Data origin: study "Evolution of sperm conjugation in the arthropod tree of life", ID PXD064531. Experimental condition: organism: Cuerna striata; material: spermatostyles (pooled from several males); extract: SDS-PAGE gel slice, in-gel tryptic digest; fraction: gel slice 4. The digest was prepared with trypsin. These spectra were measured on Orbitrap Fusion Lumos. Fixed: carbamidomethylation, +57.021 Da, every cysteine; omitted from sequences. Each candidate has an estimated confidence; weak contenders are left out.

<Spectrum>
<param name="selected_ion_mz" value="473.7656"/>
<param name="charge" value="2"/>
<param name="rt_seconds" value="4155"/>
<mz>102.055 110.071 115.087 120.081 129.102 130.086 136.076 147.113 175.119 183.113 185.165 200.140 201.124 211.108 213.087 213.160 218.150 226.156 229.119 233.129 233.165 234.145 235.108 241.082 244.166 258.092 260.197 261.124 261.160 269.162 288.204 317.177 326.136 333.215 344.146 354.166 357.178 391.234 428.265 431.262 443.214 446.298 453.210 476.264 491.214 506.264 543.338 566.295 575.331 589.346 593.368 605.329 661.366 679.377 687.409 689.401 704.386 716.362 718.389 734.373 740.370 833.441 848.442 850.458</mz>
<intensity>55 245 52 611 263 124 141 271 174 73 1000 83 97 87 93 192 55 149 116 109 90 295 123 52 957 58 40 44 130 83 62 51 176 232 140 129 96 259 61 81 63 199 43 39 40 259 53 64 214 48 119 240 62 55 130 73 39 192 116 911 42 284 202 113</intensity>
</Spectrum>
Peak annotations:
147.11	y1 +K
244.17	y2 +P
391.23	y3 +F
506.26	y4 +D
605.33	y5 +V
734.37	y6 +E
833.44	y7 +V
213.16	b2 +LV
129.10	y1-H2O
130.09	y1-NH3
226.16	y2-H2O
716.36	y6-H2O
185.17	a2
201.12	internal-VE-CO
211.11	internal-VE-H2O
229.12	internal-VE
326.14	internal-EVD-H2O
344.15	internal-EVD
443.21	internal-VEVD
491.21	internal-EVDF
102.06	imm(E)
120.08	imm(F)
Putative peptide: LVEVDFPK (very high, 99%)
Modified residues: none
Formula: C45H71N9O13
Theoretical neutral mass: 945.5171 Da
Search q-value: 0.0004
Neutral mass: 945.517 Da
Residues the ladder does not order: none